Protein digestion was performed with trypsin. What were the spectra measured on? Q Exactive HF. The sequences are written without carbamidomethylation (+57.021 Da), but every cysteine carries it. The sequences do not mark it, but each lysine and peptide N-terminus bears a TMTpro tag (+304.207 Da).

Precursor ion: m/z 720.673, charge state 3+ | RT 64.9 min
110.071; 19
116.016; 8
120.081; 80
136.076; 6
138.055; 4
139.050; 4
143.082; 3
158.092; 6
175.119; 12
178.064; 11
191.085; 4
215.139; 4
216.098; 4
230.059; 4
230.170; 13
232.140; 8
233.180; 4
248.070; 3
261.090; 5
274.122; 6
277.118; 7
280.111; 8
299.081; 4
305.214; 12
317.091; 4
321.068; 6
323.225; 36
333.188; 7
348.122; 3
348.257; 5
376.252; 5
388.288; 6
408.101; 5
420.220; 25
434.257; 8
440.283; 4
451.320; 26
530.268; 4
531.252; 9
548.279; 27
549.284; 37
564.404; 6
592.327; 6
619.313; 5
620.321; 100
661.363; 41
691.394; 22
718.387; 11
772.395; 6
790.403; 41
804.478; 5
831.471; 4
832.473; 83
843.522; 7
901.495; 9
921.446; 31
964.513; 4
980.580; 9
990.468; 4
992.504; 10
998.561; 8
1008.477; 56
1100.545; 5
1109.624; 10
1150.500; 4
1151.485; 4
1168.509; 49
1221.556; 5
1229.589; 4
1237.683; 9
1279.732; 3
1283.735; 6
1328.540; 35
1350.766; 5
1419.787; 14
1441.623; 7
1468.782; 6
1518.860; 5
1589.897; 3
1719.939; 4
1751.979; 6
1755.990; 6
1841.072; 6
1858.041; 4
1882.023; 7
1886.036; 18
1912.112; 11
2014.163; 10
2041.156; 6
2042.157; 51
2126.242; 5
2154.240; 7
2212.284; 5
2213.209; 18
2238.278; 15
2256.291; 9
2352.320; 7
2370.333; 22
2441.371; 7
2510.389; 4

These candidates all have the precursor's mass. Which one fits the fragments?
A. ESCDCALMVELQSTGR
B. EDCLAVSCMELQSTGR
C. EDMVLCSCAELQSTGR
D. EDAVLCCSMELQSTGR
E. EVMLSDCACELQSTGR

D, peptide EDAVLCCSMELQSTGR.

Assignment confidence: near certain
Ion assignments:
y1-NH3	158.092
y1	175.119
int QS	216.098
int CS-H2O	230.059
y2	232.140
int CS	248.070
int ME	261.090
int LC	274.122
cleaved tag	305.214
int CC	321.068
y3	333.188
int SME	348.122
int CCS	408.101
y4	420.220
b1	434.257
y5-H2O	530.268
y5-NH3	531.252
y5	548.279
b2	549.284
a3	592.327
b3	620.321
y6	661.363
y7-H2O	772.395
y7	790.403
a5	804.478
b5	832.473
y8	921.446
a6	964.513
y9-H2O	990.468
b6	992.504
y9	1008.477
y10-H2O	1150.500
y10-NH3	1151.485
y10	1168.509
b8-H2O	1221.556
y11	1328.540
y12	1441.623